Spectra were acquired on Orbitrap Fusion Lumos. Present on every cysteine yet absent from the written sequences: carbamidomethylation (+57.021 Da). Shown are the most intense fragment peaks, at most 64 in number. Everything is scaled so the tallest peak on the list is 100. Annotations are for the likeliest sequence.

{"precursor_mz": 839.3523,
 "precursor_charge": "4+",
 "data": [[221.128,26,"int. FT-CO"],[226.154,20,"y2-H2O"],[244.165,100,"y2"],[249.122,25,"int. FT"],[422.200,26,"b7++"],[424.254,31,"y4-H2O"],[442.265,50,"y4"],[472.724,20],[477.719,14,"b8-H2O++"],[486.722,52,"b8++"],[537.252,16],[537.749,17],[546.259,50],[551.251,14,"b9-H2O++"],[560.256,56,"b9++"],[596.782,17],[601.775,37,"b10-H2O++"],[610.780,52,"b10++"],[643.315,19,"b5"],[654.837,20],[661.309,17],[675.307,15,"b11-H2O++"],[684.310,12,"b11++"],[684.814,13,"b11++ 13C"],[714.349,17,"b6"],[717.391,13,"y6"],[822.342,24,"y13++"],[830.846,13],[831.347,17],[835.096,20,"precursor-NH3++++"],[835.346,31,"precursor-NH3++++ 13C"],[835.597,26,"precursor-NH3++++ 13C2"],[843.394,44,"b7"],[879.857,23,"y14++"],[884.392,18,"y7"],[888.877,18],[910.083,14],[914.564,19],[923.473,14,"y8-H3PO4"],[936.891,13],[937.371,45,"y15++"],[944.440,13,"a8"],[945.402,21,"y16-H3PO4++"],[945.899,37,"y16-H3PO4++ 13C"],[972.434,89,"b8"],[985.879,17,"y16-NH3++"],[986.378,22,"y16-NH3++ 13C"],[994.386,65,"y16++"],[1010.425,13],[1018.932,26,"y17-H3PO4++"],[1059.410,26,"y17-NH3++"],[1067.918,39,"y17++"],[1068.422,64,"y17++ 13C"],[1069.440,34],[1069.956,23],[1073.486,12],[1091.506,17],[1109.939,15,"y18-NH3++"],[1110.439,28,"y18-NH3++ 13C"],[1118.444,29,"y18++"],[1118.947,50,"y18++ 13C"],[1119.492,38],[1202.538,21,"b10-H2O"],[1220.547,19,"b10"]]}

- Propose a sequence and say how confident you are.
  NKREDAEEFTFNDDTEYDNHS[Phospho]FQPTPK
Estimated confidence: probable
Alternatives: NKREDAEEFTFNDDTEYDNHSFQPT[Phospho]PK - outside chance
Localization is not certain.

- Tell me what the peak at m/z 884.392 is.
  m/z 884.392 is due to y7, that is, the last 7 residues (SFQPTPK), charge 1+.

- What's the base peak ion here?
  m/z 244.165 is labelled y2, which refers to the last 2 residues (PK), charge 1+.

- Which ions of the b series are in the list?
  b5, b6, b7, b8, b9, b10 and b11.